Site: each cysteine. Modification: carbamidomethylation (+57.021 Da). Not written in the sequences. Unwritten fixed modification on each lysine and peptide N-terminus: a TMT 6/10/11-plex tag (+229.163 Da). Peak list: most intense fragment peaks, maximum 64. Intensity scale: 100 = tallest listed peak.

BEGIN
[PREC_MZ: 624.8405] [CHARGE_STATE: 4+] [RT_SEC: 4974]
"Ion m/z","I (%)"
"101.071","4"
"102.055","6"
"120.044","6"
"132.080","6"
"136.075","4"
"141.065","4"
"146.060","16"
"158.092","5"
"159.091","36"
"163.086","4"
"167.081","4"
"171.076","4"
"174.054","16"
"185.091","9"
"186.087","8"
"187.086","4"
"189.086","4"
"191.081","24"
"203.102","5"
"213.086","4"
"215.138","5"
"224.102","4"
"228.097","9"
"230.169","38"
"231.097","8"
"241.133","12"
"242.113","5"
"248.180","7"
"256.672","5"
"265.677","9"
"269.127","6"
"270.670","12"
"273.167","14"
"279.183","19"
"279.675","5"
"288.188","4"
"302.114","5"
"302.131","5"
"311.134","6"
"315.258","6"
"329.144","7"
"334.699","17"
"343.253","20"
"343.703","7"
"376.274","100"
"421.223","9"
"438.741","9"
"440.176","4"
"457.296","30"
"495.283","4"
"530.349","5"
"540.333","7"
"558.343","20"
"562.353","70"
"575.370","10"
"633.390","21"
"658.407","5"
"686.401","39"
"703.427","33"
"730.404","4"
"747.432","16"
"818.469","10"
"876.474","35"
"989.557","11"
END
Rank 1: INTQW[Trp->Kynurenin]LLTSGTTEANAWK (confidence 90%)
Formula: C106[13C]8H180N26[15N]2O34
Error: -3.9 ppm
Explained intensity: 65%
Bond coverage: 11 of 17
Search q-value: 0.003
Protein's organism: Streptomyces avidinii
Measured neutral mass: 2495.333 Da
Stretches of unproven order: L7-E13
Peak annotations: 376.274 = y1 +K | 562.353 = y2 +W | 633.390 = y3 +A | 747.432 = y4 +N | 818.469 = y5 +A | 343.253 = b1 +I | 457.296 = b2 +N | 558.343 = b3 +T | 686.401 = b4 +Q | 876.474 = b5 +W[Trp->Kynurenin] | 989.557 = b6 +L | 273.167 = y2-NH3++ | 730.404 = y4-NH3 | 540.333 = b3-H2O | 315.258 = a1 | 530.349 = a3 | 658.407 = a4 | 158.092 = internal AN-CO | 171.076 = internal TS-H2O | 185.091 = internal TT-H2O | 186.087 = internal AN | 189.086 = internal TS | 203.102 = internal TT | 213.086 = internal TE-H2O | 215.138 = internal LT | 231.097 = internal TE | 302.131 = internal TEA | 101.071 = imm. Q | 102.055 = imm. E | 159.091 = imm. W | 230.169 = whole tag

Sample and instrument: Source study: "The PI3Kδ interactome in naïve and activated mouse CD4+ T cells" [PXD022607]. Source species: Mus musculus. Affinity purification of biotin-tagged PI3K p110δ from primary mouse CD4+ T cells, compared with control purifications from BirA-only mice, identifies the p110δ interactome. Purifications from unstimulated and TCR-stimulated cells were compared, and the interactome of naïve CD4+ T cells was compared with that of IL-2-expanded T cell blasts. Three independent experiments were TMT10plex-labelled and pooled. The digesting enzyme was trypsin. Acquisition: HCD on Q Exactive Plus.